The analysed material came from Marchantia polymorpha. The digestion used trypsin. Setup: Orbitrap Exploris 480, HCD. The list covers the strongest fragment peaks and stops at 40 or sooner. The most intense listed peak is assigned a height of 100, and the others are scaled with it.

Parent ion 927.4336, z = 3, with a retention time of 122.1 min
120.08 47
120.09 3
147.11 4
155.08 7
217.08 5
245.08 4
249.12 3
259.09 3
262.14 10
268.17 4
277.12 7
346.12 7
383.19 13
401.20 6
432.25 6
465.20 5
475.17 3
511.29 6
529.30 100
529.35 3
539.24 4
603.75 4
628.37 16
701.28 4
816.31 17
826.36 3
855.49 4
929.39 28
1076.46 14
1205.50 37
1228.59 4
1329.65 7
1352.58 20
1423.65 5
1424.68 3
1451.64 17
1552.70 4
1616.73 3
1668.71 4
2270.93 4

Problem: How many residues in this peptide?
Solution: A total of 24 residues.

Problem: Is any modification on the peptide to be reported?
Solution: No, there is none to report.

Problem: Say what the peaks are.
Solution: imm(F) = 120.08, y1+ = 147.11, internal-PG = 155.08, internal-TD = 217.08, internal-DE = 245.08, internal-FE-CO = 249.12, internal-EE = 259.09, y2+ = 262.14, internal-PGL = 268.17, internal-FE = 277.12, internal-TDE = 346.12, internal-PGLD = 383.19, y4+ = 432.25, b8++ = 465.20, internal-TDEE = 475.17, y5-H2O+ = 511.29, y5+ = 529.30, y6+ = 628.37, b6+ = 701.28, b7+ = 816.31, y8+ = 855.49, b8+ = 929.39, b9+ = 1076.46, b10+ = 1205.50, y11+ = 1228.59, y12+ = 1329.65, b11+ = 1352.58, a12+ = 1423.65, b12+ = 1451.64, b13+ = 1552.70

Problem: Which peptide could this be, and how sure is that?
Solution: RGQDDEDLFEFVTDEEQVVPGLDK
Certainty: 0.99
Also possible: none

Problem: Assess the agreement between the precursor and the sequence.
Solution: Calc. m/z 927.4348, error -1.3 ppm.

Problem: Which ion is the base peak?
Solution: m/z 529.30 is due to y5+, that is, the last 5 residues (PGLDK), charge 1+.

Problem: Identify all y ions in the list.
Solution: y1, y2, y4, y5, y6, y8, y11 and y12.

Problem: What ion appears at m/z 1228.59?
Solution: The peak at m/z 1228.59 is y11+: the last 11 residues (DEEQVVPGLDK), charge 1+.